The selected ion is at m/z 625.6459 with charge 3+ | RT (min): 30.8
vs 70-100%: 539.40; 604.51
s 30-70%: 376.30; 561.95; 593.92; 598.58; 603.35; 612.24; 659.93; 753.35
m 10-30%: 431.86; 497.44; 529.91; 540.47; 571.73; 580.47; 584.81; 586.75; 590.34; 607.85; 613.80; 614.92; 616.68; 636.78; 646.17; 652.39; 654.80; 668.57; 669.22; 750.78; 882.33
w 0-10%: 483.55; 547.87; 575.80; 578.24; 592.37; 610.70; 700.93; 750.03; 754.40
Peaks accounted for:
376.30: y1
539.40: y2
652.39: y3
753.35: y4
882.33: y5
607.85: y8^2
750.03: y10^2
431.86: b5^2
497.44: b6^2
561.95: b7^2
612.24: b8^2
669.22: b9^2
750.78: b10^2
603.35: b8-18^2
659.93: b9-18^2
540.47: y2 13C
754.40: y4 13C
Peptide matches: {"(tmt)-M(ox)M(ox)HSNMETLYK(tmt)": "75%", "(tmt)-M(ox)MHSNM(ox)ETLYK(tmt)": "15%", "(tmt)-MM(ox)HSNM(ox)ETLYK(tmt)": "10%"}
Protein: Protein diaphanous homolog 1 (DIAPH1, O60610) | Residues: 1106-1116 | Organism: Homo sapiens | Measured neutral mass: 1873.916 Da

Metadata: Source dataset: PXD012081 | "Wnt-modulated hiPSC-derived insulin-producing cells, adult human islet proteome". The sample was prepared from Homo sapiens. Peptides were generated by digestion with trypsin. Run on Orbitrap Fusion, fragmented with CID. MS2 resolution: low (0.5 m/z tolerance).